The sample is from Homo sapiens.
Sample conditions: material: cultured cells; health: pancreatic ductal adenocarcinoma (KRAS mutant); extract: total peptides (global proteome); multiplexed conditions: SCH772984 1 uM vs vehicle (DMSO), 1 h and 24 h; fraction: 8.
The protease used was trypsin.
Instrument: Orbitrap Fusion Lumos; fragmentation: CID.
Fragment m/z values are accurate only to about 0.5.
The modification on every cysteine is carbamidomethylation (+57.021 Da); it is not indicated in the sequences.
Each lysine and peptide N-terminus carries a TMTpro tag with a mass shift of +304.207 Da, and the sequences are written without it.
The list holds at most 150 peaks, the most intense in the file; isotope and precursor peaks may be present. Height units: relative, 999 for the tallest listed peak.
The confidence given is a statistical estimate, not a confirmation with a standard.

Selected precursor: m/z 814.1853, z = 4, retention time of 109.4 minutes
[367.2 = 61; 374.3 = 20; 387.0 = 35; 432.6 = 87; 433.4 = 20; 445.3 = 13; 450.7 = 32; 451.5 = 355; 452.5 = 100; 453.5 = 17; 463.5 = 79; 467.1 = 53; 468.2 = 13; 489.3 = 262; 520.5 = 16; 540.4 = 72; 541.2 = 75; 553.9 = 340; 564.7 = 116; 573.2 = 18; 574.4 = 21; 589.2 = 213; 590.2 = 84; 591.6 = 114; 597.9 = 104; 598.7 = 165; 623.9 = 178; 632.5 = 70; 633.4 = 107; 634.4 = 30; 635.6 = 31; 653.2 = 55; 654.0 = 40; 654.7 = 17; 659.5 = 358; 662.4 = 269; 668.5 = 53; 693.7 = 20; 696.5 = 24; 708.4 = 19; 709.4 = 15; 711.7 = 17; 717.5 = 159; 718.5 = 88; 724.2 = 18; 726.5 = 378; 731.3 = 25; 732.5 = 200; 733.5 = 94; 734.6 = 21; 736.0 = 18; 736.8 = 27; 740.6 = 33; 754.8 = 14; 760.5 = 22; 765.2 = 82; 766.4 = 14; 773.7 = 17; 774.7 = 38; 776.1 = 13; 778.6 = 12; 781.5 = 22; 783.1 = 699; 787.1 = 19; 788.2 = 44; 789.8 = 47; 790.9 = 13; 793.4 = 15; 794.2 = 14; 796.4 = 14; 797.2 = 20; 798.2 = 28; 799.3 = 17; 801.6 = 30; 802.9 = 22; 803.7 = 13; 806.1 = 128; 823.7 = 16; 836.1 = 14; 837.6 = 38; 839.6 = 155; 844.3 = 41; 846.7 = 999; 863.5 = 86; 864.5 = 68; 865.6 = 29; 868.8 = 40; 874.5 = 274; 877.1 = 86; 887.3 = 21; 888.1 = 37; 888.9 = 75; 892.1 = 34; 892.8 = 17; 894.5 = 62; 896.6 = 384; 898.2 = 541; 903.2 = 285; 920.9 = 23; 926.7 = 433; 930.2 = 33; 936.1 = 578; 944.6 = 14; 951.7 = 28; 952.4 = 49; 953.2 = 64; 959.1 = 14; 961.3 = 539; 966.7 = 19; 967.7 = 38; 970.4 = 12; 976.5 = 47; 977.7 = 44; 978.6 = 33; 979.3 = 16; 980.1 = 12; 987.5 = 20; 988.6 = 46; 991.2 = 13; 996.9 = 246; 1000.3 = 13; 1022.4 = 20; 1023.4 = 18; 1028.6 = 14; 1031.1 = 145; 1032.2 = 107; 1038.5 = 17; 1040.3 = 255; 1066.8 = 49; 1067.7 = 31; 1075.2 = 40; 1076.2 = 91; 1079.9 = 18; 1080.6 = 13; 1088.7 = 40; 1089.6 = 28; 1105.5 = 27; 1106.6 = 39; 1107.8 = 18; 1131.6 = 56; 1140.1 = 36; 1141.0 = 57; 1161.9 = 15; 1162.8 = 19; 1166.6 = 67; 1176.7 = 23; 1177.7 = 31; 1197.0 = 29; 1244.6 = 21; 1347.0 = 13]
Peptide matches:
  SQIVMLEASAENILQQDFCHAIK, 99%
PTMs: only the fixed ones
Calculated mass: 3252.7132 Da
Matched intensity: 11%
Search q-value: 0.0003
Peak labels: y1 (451.5), y3 (635.6), y16²⁺ (1075.2), y20³⁺ (874.5), b3 (633.4), b5 (863.5), b6 (976.5), b7 (1105.5), y12³⁺ or y7²⁺ (597.9), b4 or b11²⁺ (732.5), y1 isotope (452.5), b3 isotope (634.4)